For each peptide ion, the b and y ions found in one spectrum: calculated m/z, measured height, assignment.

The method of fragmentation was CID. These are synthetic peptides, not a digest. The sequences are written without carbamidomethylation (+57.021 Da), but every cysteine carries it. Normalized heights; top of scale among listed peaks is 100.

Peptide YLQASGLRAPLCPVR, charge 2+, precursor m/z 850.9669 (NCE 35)
812.445 = 100 (y7)
741.408 = 98 (y6)
889.489 = 60 (b8)
1526.815 = 58 (b14)
1330.694 = 56 (b12)
1170.663 = 34 (b11)
960.526 = 32 (b9)
563.282 = 27 (b5)
371.240 = 22 (y3)
1138.651 = 16 (y10)
648.864 = 16 (y12(2+))
531.271 = 16 (y4)
769.435 = 15 (y14(2+))
712.893 = 14 (y13(2+))
405.213 = 12 (b3)
613.345 = 11 (y11(2+))
733.388 = 9 (b7)
484.777 = 8 (y8(2+))
620.304 = 7 (b6)
569.829 = 6 (y10(2+))
714.377 = 6 (b13(2+))
1081.630 = 5 (y9)
644.355 = 5 (y5)
763.911 = 5 (b14(2+))
968.546 = 5 (y8)
476.250 = 5 (b4)
1225.683 = 5 (y11)
277.155 = 4 (b2)
541.319 = 4 (y9(2+))
665.850 = 4 (b12(2+))
1424.779 = 3 (y13)
529.293 = 3 (b10(2+))
1057.579 = 3 (b10)
1427.746 = 2 (b13)
274.187 = 2 (y2)
445.248 = 2 (b8(2+))
1296.720 = 1 (y12)

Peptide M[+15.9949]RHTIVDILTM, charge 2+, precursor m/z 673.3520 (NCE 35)
491.761 = 100 (b8(2+))
548.303 = 95 (b9(2+))
598.826 = 83 (b10(2+))
655.334 = 59 (b5)
435.219 = 53 (b7(2+))
982.514 = 23 (b8)
1095.598 = 21 (b9)
869.430 = 21 (b7)
754.403 = 18 (b6)
542.250 = 18 (b4)
251.106 = 12 (y2)
441.203 = 9 (b3)
328.171 = 6 (b5(2+))
364.190 = 6 (y3)
592.301 = 4 (y5)
691.370 = 3 (y6)
377.705 = 2 (b6(2+))
1042.560 = 2 (y9)
304.144 = 2 (b2)
804.454 = 2 (y7)
1196.646 = 1 (b10)
905.501 = 1 (y8)
521.784 = 1 (y9(2+))

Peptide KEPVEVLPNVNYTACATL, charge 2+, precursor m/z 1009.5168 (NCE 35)
1223.573 = 100 (y11)
795.461 = 89 (b7)
943.969 = 33 (b17(2+))
1336.657 = 26 (y12)
1105.625 = 22 (b10)
682.377 = 21 (b6)
893.446 = 20 (b16(2+))
1554.816 = 13 (b14)
1382.731 = 11 (b12)
913.408 = 11 (y8)
1483.779 = 7 (b13)
1219.668 = 7 (b11)
857.927 = 6 (b15(2+))
1760.889 = 5 (y16)
583.309 = 4 (b5)
799.365 = 3 (y7)
464.217 = 3 (y4)
636.302 = 3 (y6)
892.514 = 3 (b8)
454.266 = 3 (b4)
1564.768 = 3 (y14)
1435.725 = 2 (y13)
742.393 = 2 (b13(2+))
1126.520 = 2 (y10)
535.254 = 2 (y5)
1714.847 = 1 (b15)
610.338 = 1 (b11(2+))
1785.884 = 1 (b16)
1012.477 = 1 (y9)
691.869 = 1 (b12(2+))
553.316 = 1 (b10(2+))
355.198 = 1 (b3)
304.187 = 1 (y3)

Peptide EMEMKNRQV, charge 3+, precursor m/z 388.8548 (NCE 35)
452.737 = 100 (y7(2+))
322.696 = 77 (y5(2+))
516.289 = 57 (y4)
524.239 = 8 (b8(2+))
261.090 = 7 (b2)
388.216 = 6 (y6(2+))
258.648 = 5 (y4(2+))
118.086 = 4 (y1)
402.246 = 4 (y3)
518.257 = 2 (y8(2+))
644.384 = 2 (y5)
246.145 = 2 (y2)
460.210 = 1 (b7(2+))
521.173 = 1 (b4)
390.133 = 1 (b3)
325.138 = 1 (b5(2+))
201.627 = 1 (y3(2+))
649.268 = 1 (b5)

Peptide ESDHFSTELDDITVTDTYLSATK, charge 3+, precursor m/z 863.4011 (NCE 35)
999.499 = 100 (y9)
898.452 = 44 (y8)
845.876 = 41 (b15(2+))
1199.615 = 40 (y11)
745.818 = 34 (b13(2+))
1098.568 = 31 (y10)
695.294 = 29 (b12(2+))
795.352 = 29 (b14(2+))
638.752 = 24 (b11(2+))
406.230 = 21 (y4)
1035.445 = 16 (b18(2+))
783.425 = 13 (y7)
682.377 = 13 (y6)
903.389 = 12 (b16(2+))
519.314 = 10 (y5)
1276.496 = 10 (b11)
1389.580 = 8 (b12)
828.422 = 8 (y15(2+))
319.198 = 5 (y3)
933.358 = 4 (b8)
1046.443 = 4 (b9)
600.311 = 4 (y11(2+))
581.238 = 2 (b10(2+))
656.853 = 2 (y12(2+))
616.236 = 2 (b5)
771.880 = 2 (y14(2+))
1589.697 = 2 (b14)
804.316 = 2 (b7)
1312.699 = 1 (y12)
248.160 = 1 (y2)
1490.628 = 1 (b13)
549.787 = 1 (y10(2+))
1427.726 = 1 (y13)
1129.047 = 1 (y20(2+))
469.168 = 1 (b4)
703.268 = 1 (b6)
1186.561 = 1 (y21(2+))
500.253 = 1 (y9(2+))
332.109 = 1 (b3)
1690.744 = 1 (b15)
943.467 = 1 (y17(2+))
467.183 = 1 (b8(2+))
341.692 = 1 (y6(2+))
308.622 = 1 (b5(2+))
1805.771 = 1 (b16)
260.160 = 1 (y5(2+))